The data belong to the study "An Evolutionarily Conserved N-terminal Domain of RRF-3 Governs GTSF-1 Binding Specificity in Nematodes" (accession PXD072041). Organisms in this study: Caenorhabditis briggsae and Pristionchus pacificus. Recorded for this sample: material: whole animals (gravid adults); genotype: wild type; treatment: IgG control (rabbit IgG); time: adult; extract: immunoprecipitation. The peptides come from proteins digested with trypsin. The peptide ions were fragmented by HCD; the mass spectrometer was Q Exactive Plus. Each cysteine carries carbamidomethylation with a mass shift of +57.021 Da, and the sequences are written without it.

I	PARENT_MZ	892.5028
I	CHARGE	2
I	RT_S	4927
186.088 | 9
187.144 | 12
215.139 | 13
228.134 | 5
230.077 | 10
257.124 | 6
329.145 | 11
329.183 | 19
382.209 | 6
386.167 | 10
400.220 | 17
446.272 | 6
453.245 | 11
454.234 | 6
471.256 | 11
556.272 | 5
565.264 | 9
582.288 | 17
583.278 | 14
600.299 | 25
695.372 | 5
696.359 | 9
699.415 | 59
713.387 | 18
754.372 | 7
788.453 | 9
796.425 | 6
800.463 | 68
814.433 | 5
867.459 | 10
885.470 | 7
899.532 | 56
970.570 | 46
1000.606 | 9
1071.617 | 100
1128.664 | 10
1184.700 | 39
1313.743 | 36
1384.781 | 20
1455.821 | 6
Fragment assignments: 446.272 y4 | 699.415 y7 +PGV | 800.463 y8 +T | 899.532 y9 +V | 970.570 y10 +A | 1071.617 y11 +T | 1184.700 y12 +I | 1313.743 y13 +E | 1384.781 y14 +A | 1455.821 y15 +A | 215.139 b2 +TL | 329.183 b3 +N | 400.220 b4 +A | 471.256 b5 +A | 600.299 b6 +E | 713.387 b7 +I | 814.433 b8 +T | 885.470 b9 +A | 382.209 b4-H2O | 453.245 b5-H2O | 454.234 b5-NH3 | 582.288 b6-H2O | 583.278 b6-NH3 | 695.372 b7-H2O | 696.359 b7-NH3 | 796.425 b8-H2O | 867.459 b9-H2O | 187.144 a2 | 186.088 internal NA | 228.134 internal LN | 257.124 internal NAA | 386.167 internal NAAE
Leading candidate: TLNAAEITAVTPGVTGLR
Conf.: very strong
PTMs: none | Mass error: +4.0 ppm | Matched intensity: 91% | Observed mass: 1782.991 Da